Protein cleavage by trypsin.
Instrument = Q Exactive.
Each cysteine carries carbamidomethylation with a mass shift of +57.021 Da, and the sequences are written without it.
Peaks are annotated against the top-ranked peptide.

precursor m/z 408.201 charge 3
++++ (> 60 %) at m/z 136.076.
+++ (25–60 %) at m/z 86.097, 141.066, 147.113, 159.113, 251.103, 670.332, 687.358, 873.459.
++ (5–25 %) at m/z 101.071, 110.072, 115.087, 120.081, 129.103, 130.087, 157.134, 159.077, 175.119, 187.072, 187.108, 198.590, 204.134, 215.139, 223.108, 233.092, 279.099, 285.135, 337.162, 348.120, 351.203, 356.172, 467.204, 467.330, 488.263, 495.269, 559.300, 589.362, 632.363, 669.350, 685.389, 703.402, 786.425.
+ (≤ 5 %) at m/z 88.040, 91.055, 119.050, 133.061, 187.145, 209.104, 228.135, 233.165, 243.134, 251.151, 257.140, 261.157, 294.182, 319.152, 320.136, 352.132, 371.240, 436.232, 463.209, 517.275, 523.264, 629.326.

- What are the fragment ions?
  147.11 y1
204.13 y2
351.20 y3
488.26 y4
559.30 y5
687.36 y6
786.43 y7
873.46 y8
187.07 b2
129.10 y1-H2O
130.09 y1-NH3
187.11 y2-NH3
670.33 y6-NH3
159.08 a2
209.10 internal AH
223.11 internal YS-CO
228.14 internal VQ
233.09 internal YS-H2O
251.10 internal YS
257.14 internal HF-CO
279.10 internal DY
285.14 internal HF
337.16 internal QAH
356.17 internal AHF
436.23 internal VQAH
88.04 Imm-D
101.07 Imm-Q
110.07 Imm-H
120.08 Imm-F
136.08 Imm-Y

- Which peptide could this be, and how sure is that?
  ADYSVQAHFGK
Chance of being right: 99%
Runners-up: n/a

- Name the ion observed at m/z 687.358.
  At m/z 687.358 the ion is y6, which denotes the last 6 residues (QAHFGK), charge 1+.

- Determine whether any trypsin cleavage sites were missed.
  No, none.

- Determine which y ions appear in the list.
  y1, y2, y3, y4, y5, y6, y7 and y8.

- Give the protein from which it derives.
  Motility associated factor glycosyltransferase family protein (FUT82_10845, A0A0B7GQG1, Treponema phagedenis), residues 184 to 194 (not unique: other genes encoding it, 2).